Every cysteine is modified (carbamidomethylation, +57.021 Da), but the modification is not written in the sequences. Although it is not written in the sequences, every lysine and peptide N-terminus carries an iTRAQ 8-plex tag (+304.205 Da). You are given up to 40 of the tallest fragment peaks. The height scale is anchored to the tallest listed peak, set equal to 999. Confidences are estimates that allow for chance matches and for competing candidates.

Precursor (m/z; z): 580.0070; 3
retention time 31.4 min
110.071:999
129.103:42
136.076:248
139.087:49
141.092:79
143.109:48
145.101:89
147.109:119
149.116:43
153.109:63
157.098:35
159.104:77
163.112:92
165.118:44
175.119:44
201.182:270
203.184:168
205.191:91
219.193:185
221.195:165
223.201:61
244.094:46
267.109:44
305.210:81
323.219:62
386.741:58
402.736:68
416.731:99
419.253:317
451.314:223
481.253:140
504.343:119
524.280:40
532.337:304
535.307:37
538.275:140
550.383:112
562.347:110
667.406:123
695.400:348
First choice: NLYHENIVK, probability 0.99
Formula: C65[13C]14H128N20[15N]2O21; Error: -2.5 ppm; Matched intensity: 60%; Backbone bonds with an ion: 8 of 8; Source protein: Tyrosine-protein kinase (JAK1, A0A8C2QT82); Organism: Capra hircus; Neutral mass: 1736.999 Da; Residues whose order the peaks leave open: none
Peak labels:
H immonium: 110.07
b3: 695.40
b1: 419.25
b2: 532.34
Y immonium: 136.08
y1: 451.31
b5++: 481.25
b6++: 538.28
a3: 667.41
a2: 504.34
y2: 550.38
b4++: 416.73
intact tag: 305.21
internal HE: 267.11

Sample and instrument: The sample is from Capra hircus. Conditions of this sample: strain: Anhui white goat; material: ovary; itraq mix: prepubertal and pubertal ovaries. Digestion: trypsin. Analysis was carried out on Q Exactive HF.